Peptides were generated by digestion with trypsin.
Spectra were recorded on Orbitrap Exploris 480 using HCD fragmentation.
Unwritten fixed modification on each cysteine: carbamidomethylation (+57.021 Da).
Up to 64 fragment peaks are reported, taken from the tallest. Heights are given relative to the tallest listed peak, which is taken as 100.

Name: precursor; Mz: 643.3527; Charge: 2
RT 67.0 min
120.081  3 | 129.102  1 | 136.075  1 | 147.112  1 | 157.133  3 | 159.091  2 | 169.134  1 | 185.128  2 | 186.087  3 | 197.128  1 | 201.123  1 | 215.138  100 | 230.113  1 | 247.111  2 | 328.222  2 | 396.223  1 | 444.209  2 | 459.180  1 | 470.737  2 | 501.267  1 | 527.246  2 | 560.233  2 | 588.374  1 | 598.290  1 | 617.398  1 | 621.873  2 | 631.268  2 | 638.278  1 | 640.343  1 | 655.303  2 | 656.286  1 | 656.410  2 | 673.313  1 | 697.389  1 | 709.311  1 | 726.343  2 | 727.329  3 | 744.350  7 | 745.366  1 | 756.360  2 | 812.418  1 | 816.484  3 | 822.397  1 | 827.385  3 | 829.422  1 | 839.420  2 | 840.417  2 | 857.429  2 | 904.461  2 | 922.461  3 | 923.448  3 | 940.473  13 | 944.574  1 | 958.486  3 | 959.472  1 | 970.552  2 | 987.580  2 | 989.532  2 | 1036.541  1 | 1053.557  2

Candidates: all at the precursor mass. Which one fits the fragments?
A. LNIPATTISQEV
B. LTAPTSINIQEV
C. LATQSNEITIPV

C, namely LATQSNEITIPV.

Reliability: firm, 99%
Fragment matches:
157.133: a2
185.128: b2
197.128: y2-H2O
215.138: y2
230.113: int. TQ
328.222: y3
396.223: b4-H2O
444.209: int. SNEI
459.180: int. QSNE
501.267: b5
726.343: b7-H2O
727.329: b7-NH3
744.350: b7
839.420: b8-H2O
840.417: b8-H2O isotope
857.429: b8
940.473: b9-H2O
958.486: b9
1053.557: b10-H2O